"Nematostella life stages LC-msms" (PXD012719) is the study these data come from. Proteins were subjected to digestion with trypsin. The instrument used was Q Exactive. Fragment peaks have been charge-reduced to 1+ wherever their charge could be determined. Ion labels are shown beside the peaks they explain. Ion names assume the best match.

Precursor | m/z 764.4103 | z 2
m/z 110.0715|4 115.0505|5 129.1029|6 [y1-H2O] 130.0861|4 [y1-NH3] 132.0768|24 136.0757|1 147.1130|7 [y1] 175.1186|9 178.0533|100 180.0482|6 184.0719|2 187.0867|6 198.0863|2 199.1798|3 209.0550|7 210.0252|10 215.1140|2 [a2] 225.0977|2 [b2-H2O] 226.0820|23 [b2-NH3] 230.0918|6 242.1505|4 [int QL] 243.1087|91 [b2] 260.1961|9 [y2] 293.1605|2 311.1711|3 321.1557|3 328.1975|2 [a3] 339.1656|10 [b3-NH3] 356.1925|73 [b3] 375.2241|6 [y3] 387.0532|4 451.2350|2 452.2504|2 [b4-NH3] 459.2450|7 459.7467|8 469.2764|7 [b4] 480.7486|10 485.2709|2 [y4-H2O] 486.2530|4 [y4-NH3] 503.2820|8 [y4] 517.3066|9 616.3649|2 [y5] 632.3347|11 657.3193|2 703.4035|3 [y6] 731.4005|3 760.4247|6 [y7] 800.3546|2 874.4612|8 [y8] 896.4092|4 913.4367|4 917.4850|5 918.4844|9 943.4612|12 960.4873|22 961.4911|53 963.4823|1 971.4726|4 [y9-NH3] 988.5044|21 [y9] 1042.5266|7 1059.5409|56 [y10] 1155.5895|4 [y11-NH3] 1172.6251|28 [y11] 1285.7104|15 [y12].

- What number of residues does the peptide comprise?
  Residues: 14.

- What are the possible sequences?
  NQLIANNGSIQDIK
Certainty: confident, 99%